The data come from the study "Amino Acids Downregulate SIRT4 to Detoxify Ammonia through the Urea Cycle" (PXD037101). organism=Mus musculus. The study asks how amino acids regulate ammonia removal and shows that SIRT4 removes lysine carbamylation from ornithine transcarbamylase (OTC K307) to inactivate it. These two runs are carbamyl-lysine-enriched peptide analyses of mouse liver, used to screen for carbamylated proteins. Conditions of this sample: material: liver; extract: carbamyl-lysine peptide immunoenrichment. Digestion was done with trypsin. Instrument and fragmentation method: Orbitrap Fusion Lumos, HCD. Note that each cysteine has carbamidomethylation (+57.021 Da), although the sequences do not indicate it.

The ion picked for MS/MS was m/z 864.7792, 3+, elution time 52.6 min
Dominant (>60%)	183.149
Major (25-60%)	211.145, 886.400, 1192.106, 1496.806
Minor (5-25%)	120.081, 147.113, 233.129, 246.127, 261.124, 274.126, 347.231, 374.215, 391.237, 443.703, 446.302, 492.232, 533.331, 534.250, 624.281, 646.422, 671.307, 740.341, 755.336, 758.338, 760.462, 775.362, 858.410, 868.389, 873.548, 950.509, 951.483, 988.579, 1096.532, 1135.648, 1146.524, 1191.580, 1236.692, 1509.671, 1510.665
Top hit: PLPYLCHSQPYTFDINLSVSLK
Est. probability: 98%
Chemical formula: C120H182N28O34S
Matched intensity: 64%
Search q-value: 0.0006
Species: Mus musculus
Residues whose order the peaks leave open: P1-L2, P3-Q9, P10-Y11, S20-L21
Peak labels: 120.08 -> imm(F); 147.11 -> y1; 183.15 -> a2; 211.15 -> b2; 233.13 -> int(PY-CO); 246.13 -> int(LC-CO); 261.12 -> int(PY); 274.13 -> int(LC); 347.23 -> y3; 446.30 -> y4; 533.33 -> y5; 646.42 -> y6; 758.34 -> int(PYLCHS); 760.46 -> y7; 873.55 -> y8; 988.58 -> y9; 1096.53 -> b9; 1135.65 -> y10; 1191.58 -> y20++; 1236.69 -> y11; 1496.81 -> y13